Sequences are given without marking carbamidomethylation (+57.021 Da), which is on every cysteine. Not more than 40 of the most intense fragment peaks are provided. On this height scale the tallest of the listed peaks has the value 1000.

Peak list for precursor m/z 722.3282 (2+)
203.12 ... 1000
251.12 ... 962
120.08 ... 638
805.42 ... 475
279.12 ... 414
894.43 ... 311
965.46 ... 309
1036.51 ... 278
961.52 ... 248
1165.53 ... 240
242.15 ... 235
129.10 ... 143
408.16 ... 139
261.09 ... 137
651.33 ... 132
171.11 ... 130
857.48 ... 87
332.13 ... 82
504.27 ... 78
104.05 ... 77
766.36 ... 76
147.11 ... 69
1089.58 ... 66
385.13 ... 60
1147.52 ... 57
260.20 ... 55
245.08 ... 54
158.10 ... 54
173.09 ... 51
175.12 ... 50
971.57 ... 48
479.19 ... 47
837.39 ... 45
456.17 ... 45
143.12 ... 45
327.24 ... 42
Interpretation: FMEAAGADFDELK
Confidence: 0.99
Competing matches: none
Mods: none; Theoretical neutral mass: 1442.6388 Da; Precursor mass error: +2.1 ppm; Matched intensity: 62%; Backbone bonds with an ion: 10 of 12; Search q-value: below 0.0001; Precursor neutral mass: 1442.642 Da; Residues the ladder does not order: F1-M2, D10-E11
Annotated peaks: 104.05 (M immonium), 120.08 (F immonium), 129.10 (y1-H2O), 147.11 (y1), 245.08 (internal DE), 251.12 (a2), 260.20 (y2), 261.09 (internal ME), 279.12 (b2), 332.13 (internal MEA), 408.16 (b3), 479.19 (b4), 504.27 (y4), 651.33 (y5), 766.36 (y6), 837.39 (y7), 894.43 (y8), 965.46 (y9), 1036.51 (y10), 1147.52 (y11-H2O), 1165.53 (y11)

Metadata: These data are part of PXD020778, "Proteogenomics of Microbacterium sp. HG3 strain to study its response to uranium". Sample: Microbacterium sp. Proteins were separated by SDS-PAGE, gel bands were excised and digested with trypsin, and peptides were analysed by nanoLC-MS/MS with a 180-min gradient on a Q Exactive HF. Sample conditions: strain: HG3. The sample was digested using trypsin. MS used: Q Exactive HF.